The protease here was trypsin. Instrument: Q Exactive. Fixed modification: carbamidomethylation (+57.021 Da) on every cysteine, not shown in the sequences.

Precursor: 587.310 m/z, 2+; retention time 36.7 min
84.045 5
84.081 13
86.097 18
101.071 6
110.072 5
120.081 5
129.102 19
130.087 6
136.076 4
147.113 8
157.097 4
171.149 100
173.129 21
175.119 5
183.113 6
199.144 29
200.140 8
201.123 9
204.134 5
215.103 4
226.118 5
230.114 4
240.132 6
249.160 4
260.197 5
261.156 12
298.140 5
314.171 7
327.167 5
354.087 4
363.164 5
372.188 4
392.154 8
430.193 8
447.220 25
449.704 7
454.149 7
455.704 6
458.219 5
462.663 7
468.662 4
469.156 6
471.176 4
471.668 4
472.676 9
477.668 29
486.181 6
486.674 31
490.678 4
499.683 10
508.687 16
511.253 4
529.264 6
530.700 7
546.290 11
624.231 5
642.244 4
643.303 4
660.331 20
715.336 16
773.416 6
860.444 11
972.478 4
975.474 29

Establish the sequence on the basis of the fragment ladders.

The precursor, m/z 587.310 with charge state 2+, has neutral mass 1172.605 Da.

Take water plus a proton (19.018) as the start and read the y series from the C-terminus:
y1 147.113: +128.095 = K
y2 261.156: +114.043 = N
y(n) 447.220: +186.064 = a mass that would fit W, or A + D, or E + G
y(n) 546.290: +99.070 = V
y(n) 660.331: +114.041 = N
y(n) 773.416: +113.085 = L/I
y(n) 860.444: +87.028 = S
y(n) 975.474: +115.030 = D
MH+ minus the last y ion: 198.14 = possibly V + V

b ladder from the N-terminus, baseline proton = 1.007:
b2 199.144: +198.137 = possibly V + V
b3 314.171: +115.027 = D

Result: [198.137 Da]DSLNV[186.064 Da]NK, incomplete where a mass is shown. L is written for L/I.

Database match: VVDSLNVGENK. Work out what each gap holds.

198.137: VV, 198.137 by calculation
186.064: GE, 186.064 by calculation
Total: 1172.604 Da calculated, 1172.605 Da from the precursor.

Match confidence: very high
Peak assignments:
84.045  Imm-E-H2O
84.081  Imm-K-NH3
86.097  Imm-L/I
129.102  y1-H2O
130.087  y1-NH3
147.113  y1
157.097  int(VG)
171.149  a2
173.129  int(SL-CO)
183.113  int(SL-H2O)
199.144  b2
201.123  int(SL)
215.103  int(VD)
261.156  y2
314.171  b3
372.188  y3-H2O
430.193  y4-NH3
447.220  y4
529.264  y5-NH3
546.290  y5
643.303  y6-NH3
660.331  y6
773.416  y7
860.444  y8
975.474  y9